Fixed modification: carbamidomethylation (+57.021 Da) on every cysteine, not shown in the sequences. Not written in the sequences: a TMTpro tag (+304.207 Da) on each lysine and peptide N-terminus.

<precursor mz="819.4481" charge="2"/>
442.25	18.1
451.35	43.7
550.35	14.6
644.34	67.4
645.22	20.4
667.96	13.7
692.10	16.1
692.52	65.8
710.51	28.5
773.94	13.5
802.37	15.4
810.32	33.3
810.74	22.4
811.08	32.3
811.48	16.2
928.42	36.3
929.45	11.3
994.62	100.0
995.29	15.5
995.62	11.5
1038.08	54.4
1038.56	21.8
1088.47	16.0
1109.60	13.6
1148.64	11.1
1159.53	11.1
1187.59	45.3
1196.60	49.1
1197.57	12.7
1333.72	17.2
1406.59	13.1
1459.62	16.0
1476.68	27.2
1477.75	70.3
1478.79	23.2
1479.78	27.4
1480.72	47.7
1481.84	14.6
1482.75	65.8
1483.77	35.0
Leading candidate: HSDGNLCVK
Certainty: 99%
Molecular formula: C57[13C]14H118N16[15N]4O21S; Theoretical neutral mass: 1636.8852 Da; Error: -2.2 ppm; Matched intensity: 43%; Backbone bonds with an ion: 6 of 8; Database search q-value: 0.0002; Species: Homo sapiens; Neutral mass: 1636.882 Da; Stretches of unproven order: G4-L6
Marked peaks: y_6 = 994.62 | b_3 = 644.34 | y_8 = 1196.60 | b_8 = 1187.59 | y_1 = 451.35 | b_6 = 928.42 | prec-H2O^2 = 810.32 | y_3 = 710.51 | b_3 13C = 645.22 | b_1 = 442.25 | b_7 = 1088.47 | y_2 = 550.35 | y_7 = 1109.60 | y_8 13C = 1197.57 | b_6 13C = 929.45

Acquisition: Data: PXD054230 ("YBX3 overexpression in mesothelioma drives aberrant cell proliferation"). This one is from Homo sapiens. Sample conditions: material: cultured cells; mixed conditions: mesothelioma patient-derived cell lines 7T, 8T, 13T and healthy primary control cells. Enzyme used for proteolysis: trypsin. MS2 spectra: CID, acquired on Orbitrap Fusion Lumos. Low-resolution MS/MS; allow 0.5 m/z on fragment masses.